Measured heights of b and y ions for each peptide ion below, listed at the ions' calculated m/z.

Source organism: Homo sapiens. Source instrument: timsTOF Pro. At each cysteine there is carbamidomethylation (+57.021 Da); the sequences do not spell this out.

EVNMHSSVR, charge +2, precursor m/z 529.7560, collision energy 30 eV
343.161	74	b(3)
361.219	100	y(3)
448.251	97	y(4)
585.310	53	y(5)
716.351	51	y(6)
830.394	37	y(7)

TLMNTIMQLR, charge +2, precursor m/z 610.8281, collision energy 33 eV
416.262	100	y(3)
547.302	89	y(4)
561.270	62	b(5)
660.386	68	y(5)
761.434	78	y(6)
875.477	47	y(7)
1006.517	50	y(8)

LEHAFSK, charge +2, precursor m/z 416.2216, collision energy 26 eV
380.193	46	b(3)
381.213	28	y(3)
451.230	35	b(4)
452.250	95	y(4)
589.309	86	y(5)
598.298	49	b(5)
685.330	35	b(6)
718.352	100	y(6)

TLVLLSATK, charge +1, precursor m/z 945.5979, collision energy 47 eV
215.139	100	b(2)
427.292	49	b(4)
519.314	94	y(5)
540.376	72	b(5)
627.408	53	b(6)
632.398	45	y(6)
698.445	49	b(7)

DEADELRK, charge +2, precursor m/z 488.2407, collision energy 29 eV
245.077	12	b(2)
316.114	19	b(3)
416.298	48	y(3)
431.141	24	b(4)
545.341	19	y(4)
660.367	35	y(5)
731.405	100	y(6)
860.447	18	y(7)

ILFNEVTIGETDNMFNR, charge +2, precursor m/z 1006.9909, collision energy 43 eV
374.244	52	b(3)
488.287	57	b(4)
567.271	24	y(4)
617.329	52	b(5)
681.314	27	y(5)
716.398	30	b(6)
796.341	57	y(6)
817.445	35	b(7)
897.388	24	y(7)
930.529	30	b(8)
1026.431	32	y(8)
1083.452	100	y(9)
1116.594	21	b(10)
1196.536	25	y(10)
1297.584	47	y(11)
1396.653	26	y(12)

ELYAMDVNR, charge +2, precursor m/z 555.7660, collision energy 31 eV
388.230	57	y(3)
477.234	68	b(4)
503.257	38	y(4)
634.298	65	y(5)
705.335	60	y(6)
868.398	100	y(7)

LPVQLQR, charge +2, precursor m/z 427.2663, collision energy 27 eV
303.178	17	y(2)
416.262	36	y(3)
438.271	13	b(4)
544.320	100	y(4)
643.389	94	y(5)
740.441	39	y(6)

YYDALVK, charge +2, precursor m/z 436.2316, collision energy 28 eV
246.181	45	y(2)
327.134	15	b(2)
359.265	38	y(3)
430.302	67	y(4)
442.161	42	b(3)
545.329	37	y(5)
708.393	100	y(6)

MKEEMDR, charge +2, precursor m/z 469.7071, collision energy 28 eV
290.146	45	y(2)
421.186	11	y(3)
518.228	57	b(4)
550.229	46	y(4)
679.272	100	y(5)
764.295	35	b(6)
807.367	81	y(6)

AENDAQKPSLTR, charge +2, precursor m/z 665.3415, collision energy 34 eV
201.087	100	b(2)
276.167	68	y(2)
573.336	40	y(5)
701.430	57	y(6)
900.526	29	y(8)

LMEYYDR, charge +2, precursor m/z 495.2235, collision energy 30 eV
245.132	23	b(2)
290.146	24	y(2)
453.209	26	y(3)
616.273	56	y(4)
745.315	100	y(5)
876.356	42	y(6)

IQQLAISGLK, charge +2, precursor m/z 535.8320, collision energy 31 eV
370.208	7	b(3)
404.250	55	y(4)
483.293	49	b(4)
517.334	29	y(5)
588.372	25	y(6)
701.456	45	y(7)
811.467	28	b(8)
829.514	100	y(8)
957.573	22	y(9)